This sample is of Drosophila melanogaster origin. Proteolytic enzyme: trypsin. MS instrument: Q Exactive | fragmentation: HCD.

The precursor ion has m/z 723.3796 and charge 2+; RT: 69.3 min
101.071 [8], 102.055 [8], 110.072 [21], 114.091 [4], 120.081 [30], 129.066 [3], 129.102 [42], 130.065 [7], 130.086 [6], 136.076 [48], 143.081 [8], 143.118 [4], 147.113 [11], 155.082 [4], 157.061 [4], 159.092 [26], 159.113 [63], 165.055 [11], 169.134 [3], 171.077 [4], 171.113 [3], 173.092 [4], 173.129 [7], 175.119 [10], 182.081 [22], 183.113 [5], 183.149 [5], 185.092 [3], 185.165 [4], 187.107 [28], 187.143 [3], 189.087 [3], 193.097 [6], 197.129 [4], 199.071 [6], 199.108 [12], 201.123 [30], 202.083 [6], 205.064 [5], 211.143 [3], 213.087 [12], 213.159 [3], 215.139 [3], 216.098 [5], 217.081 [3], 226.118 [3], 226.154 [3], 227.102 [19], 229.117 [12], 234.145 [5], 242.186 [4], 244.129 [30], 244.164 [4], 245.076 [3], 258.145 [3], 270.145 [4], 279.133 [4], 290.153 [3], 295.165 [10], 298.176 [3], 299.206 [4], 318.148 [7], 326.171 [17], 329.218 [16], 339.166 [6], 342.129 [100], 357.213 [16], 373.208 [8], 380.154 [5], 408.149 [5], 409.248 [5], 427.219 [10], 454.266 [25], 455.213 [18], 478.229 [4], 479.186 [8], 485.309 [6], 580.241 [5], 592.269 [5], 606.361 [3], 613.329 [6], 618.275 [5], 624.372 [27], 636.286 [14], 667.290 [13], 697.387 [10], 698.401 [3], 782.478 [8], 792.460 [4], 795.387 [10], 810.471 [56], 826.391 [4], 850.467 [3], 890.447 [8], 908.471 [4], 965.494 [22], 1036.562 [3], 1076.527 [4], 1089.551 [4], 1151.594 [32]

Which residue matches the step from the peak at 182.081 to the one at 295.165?
The difference is 113.084, which corresponds to leucine or isoleucine (L/I), residue mass 113.084.

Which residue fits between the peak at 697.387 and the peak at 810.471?
The step is 113.084; leucine or isoleucine (L/I) has residue mass 113.084 and matches it.

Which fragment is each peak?
- y1, 182.08
- y2, 295.17
- y5, 636.29
- y9, 1089.55
- b2, 187.11
- b3, 244.13
- b4, 357.21
- b5, 485.31
- b7, 697.39
- b8, 810.47
- b9++, 454.27
- b10, 1036.56
- b11, 1151.59
- y5-H2O, 618.28
- b3-H2O, 226.12
- b8-H2O, 792.46
- a2, 159.11
- a4, 329.22
- a8, 782.48
- int GLK, 299.21
- int PDI, 326.17
- int PED, 342.13
- int DIPE, 455.21
- int PDIPED, 667.29
- Imm-E, 102.06
- Imm-Y, 136.08

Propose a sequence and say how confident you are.
SVGLKPDIPEDLY
Confidence in the match: 99%
Could also be: none in contention